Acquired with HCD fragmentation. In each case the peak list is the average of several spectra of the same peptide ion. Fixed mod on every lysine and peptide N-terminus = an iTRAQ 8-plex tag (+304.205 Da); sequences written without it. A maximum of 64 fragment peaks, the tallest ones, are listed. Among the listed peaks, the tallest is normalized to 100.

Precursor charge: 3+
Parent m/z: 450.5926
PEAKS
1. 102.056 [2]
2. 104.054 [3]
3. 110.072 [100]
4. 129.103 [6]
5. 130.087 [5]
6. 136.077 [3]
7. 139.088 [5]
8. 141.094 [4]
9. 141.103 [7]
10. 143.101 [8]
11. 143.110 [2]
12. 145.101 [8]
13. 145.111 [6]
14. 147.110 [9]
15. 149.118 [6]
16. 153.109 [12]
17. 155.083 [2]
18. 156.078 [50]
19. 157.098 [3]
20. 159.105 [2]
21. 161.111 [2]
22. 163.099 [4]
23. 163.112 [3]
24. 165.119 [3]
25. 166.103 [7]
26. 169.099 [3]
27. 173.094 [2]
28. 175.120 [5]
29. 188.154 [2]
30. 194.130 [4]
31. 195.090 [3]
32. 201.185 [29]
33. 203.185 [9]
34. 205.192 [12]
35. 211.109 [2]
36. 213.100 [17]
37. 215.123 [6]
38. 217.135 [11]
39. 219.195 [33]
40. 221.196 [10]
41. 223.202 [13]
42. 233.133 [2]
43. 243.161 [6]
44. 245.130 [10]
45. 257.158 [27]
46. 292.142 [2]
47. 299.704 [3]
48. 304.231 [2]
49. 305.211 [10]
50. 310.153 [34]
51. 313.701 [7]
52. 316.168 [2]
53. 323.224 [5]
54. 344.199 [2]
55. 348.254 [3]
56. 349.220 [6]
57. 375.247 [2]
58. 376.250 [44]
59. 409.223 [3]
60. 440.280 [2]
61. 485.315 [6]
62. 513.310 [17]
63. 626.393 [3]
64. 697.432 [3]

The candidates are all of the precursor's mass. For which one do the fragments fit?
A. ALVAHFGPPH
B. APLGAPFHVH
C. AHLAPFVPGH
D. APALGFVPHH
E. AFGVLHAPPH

Answer: C, AHLAPFVPGH. Matched b and y ions stand at 2 for A, 2 for B, 11 for C, 3 for D and 3 for E.

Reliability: 0.99
Matched peaks: 110.072: H immonium | 141.103: internal AP-CO | 155.083: internal PG | 156.078: y1+ | 169.099: internal AP | 195.090: y2-H2O+ | 213.100: y2+ | 217.135: internal PF-CO | 245.130: internal PF | 257.158: b2++ | 292.142: y3-H2O+ | 305.211: cleaved tag | 310.153: y3+ | 313.701: b3++ | 316.168: internal APF | 344.199: internal PFV | 348.254: a1+ | 349.220: b4++ | 376.250: b1+ | 409.223: y4+ | 485.315: a2+ | 513.310: b2+ | 626.393: b3+ | 697.432: b4+